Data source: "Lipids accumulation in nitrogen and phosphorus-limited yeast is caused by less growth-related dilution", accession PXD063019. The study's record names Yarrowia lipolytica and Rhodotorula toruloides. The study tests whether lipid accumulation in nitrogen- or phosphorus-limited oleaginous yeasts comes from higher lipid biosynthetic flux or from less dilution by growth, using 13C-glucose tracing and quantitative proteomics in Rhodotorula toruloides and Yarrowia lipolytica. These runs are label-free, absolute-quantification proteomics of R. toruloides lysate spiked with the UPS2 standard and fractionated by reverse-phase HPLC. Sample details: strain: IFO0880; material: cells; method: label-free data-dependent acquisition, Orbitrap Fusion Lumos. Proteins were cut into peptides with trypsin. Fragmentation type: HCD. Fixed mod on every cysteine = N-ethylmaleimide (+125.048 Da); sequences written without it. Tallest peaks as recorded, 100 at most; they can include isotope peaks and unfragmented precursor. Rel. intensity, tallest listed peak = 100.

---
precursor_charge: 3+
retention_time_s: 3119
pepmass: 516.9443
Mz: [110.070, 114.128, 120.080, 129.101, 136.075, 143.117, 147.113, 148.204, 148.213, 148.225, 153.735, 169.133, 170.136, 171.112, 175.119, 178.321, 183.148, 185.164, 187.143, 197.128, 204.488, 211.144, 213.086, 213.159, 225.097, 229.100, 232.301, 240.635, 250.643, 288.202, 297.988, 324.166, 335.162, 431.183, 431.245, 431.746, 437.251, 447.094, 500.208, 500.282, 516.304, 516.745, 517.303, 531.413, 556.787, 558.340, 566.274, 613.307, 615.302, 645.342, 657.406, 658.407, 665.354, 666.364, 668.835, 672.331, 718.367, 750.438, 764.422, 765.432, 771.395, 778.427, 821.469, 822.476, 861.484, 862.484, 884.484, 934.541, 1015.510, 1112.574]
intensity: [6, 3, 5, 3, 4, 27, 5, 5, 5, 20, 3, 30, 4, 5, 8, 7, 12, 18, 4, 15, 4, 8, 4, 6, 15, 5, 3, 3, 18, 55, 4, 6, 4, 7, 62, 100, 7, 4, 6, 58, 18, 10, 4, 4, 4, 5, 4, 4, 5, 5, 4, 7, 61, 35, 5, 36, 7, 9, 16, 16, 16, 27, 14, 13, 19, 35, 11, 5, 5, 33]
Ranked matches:
1. IVSHPMLVGDPDLR (99%)
PTMs: none
Formula: C68H113N19O20S
Theoretical neutral mass: 1547.8130 Da
Error: -1.2 ppm
Explained intensity: 45%
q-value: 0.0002
Precursor neutral mass: 1547.811 Da
Stretches of unproven order: S3-H4, P11-D12
Peaks accounted for: 175.119 = y1, 288.202 = y2, 500.282 = y4, 250.643 = y4(2+), 615.302 = y5, 672.331 = y6, 771.395 = y7, 884.484 = y8, 1015.510 = y9, 1112.574 = y10, 556.787 = y10(2+), 668.835 = y12(2+), 718.367 = y13(2+), 213.159 = b2, 437.251 = b4, 665.354 = b6, 778.427 = b7, 324.166 = b6-18(2+), 185.164 = a2, 213.086 = int DP, 225.097 = int SH, 229.100 = int PM, 110.070 = imm. H, 666.364 = b6 13C